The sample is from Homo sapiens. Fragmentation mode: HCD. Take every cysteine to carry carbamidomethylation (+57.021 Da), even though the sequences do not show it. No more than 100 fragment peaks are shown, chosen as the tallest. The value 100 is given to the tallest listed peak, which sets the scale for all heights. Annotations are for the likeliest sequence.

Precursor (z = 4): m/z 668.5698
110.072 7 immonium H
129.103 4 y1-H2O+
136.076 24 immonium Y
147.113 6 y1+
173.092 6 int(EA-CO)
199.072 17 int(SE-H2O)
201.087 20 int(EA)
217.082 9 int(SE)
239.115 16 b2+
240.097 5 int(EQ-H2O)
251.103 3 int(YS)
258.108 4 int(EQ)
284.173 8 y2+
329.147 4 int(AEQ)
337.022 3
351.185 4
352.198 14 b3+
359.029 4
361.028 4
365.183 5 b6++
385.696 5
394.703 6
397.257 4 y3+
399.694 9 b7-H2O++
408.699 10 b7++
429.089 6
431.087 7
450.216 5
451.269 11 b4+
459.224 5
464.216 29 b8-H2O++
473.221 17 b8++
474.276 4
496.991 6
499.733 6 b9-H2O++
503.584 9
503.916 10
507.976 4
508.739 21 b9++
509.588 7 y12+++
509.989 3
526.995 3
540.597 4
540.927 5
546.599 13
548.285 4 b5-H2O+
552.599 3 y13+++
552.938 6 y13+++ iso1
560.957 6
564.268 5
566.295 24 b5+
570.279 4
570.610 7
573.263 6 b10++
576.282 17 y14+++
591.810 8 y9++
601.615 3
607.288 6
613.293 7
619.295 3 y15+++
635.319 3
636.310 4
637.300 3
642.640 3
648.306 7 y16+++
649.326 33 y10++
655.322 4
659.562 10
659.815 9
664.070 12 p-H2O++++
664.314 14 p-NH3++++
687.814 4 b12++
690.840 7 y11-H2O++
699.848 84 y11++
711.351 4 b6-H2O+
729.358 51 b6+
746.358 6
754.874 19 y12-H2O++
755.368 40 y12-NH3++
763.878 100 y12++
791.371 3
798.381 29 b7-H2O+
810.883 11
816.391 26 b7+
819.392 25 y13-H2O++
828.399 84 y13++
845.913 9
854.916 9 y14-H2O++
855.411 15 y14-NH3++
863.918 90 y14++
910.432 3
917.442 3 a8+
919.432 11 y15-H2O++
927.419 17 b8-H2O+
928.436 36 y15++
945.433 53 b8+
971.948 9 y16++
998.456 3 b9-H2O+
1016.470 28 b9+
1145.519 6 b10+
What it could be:
#1 THIVDYSEAEQTDEELREEIHK | high
PTMs: none
Molecular formula: C113H175N31O44
Precursor error: +3.4 ppm
Intensity explained: 84%
Protein's organism: Homo sapiens
Measured neutral mass: 2670.250 Da
Order not fixed by the main ion series: T1-H2, E14-E19